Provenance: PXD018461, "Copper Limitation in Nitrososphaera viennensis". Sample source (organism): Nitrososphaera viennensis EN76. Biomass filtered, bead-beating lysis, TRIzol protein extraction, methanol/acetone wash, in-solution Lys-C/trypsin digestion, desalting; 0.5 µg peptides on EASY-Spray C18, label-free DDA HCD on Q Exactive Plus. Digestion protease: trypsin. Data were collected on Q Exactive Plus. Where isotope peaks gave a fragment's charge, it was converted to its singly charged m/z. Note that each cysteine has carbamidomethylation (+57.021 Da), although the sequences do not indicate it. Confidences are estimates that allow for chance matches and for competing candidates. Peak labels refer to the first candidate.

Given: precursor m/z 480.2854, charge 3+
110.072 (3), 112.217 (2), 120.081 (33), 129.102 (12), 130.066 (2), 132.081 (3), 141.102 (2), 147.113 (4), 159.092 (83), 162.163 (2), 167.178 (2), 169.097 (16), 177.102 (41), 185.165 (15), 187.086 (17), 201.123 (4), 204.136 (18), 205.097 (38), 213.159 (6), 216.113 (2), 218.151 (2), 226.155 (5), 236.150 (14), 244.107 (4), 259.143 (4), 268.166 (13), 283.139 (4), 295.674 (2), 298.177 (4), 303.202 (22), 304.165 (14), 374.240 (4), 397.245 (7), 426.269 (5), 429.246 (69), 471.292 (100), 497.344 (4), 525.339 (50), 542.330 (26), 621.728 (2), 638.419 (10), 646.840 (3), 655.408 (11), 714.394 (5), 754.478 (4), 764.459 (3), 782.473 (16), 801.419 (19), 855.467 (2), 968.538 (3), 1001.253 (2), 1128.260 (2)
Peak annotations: 147.113 = y1, 204.136 = y2, 303.202 = y3, 374.240 = y4, 471.292 = y5, 236.150 = y5^2, 714.394 = y7, 801.419 = y8, 226.155 = b2, 426.269 = b4, 525.339 = b5, 638.419 = b6, 782.473 = b8, 968.538 = b9, 129.102 = y1-H2O, 764.459 = b8-H2O, 497.344 = a5, 754.478 = a8, 141.102 = PA-CO internal, 169.097 = PA internal, 185.165 = IV-CO internal, 201.123 = SI internal, 213.159 = IV internal, 216.113 = GW-CO internal, 244.107 = GW internal, 268.166 = PAV internal, 298.177 = PSI internal, 397.245 = PSIV internal, 159.092 = Imm-W
Best candidate: KPSIVISGWPAVGK [0.99]
Modifications: none
Backbone bonds with an ion: 11 of 13
Protein's organism: Nitrososphaera viennensis
Neutral mass: 1437.834 Da
Stretches of unproven order: K1-P2, S3-I4